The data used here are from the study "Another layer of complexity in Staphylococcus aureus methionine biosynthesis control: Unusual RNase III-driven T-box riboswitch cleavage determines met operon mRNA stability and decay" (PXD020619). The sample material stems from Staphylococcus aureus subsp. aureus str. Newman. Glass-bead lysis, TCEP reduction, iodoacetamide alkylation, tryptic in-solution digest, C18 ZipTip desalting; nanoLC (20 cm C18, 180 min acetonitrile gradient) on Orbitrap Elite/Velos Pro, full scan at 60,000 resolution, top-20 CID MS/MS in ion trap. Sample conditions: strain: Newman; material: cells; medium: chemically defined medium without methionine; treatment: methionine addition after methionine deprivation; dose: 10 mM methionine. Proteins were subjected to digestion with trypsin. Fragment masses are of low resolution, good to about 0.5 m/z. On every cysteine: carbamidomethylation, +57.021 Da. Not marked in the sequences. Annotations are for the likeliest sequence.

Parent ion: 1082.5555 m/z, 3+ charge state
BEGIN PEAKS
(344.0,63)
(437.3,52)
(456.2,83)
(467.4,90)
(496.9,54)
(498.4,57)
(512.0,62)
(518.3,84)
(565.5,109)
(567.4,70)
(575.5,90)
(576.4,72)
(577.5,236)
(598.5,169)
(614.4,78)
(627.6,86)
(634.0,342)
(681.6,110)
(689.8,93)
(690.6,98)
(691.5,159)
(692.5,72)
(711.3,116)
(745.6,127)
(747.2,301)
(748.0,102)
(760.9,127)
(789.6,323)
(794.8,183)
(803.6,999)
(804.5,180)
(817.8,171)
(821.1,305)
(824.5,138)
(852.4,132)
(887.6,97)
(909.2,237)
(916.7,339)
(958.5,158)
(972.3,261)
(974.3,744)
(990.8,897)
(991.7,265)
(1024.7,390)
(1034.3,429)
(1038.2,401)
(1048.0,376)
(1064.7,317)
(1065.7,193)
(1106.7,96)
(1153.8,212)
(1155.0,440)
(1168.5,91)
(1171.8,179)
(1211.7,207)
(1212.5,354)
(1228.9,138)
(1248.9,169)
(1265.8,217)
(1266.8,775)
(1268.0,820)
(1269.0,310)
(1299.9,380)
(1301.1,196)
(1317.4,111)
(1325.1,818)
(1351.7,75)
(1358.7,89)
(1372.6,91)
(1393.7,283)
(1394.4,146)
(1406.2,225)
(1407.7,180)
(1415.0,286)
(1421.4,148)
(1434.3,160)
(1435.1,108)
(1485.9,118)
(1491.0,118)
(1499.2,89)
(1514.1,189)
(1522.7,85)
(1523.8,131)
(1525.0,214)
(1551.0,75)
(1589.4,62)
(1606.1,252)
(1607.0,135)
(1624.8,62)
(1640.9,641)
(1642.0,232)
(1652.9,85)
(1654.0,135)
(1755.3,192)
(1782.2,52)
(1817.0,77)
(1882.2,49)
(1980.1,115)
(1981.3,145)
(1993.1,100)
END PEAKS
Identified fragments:
498.4 → b4-H2O
577.5 → b9^2
598.5 → y5
634.0 → b10^2
711.3 → y6
747.2 → b12^2
803.6 → b13^2
821.1 → y15^2
824.5 → y7
852.4 → b14^2
916.7 → b15^2
972.3 → b25^3
974.3 → b16^2
990.8 → y18^2
1034.3 → b27^3
1038.2 → b18^2
1153.8 → b9 or y10-H2O
1155.0 → b20^2
1171.8 → y10
1211.7 → b21^2 or y11-NH3
1228.9 → y11
1248.9 → b10-H2O
1266.8 → b10
1268.0 → b22^2
1299.9 → y12
1301.1 → y12 M+1
1325.1 → b23^2
1393.7 → b24^2
1434.3 → y25^2
1485.9 → b26^2
1499.2 → y26^2
1606.1 → b13
1607.0 → b13 M+1
1640.9 → y15
1642.0 → y15 M+1
1980.1 → y18
Best match: K[Label:13C(6)15N(2)]LEHQDR[Label:13C(6)15N(4)]IDIPELPEDAGSFLIIHQGEQ
Certainty: firm
Molecular formula: C130[13C]12H223N33[15N]6O47
Theoretical neutral mass: 3244.6483 Da
Bond coverage: 19 of 27
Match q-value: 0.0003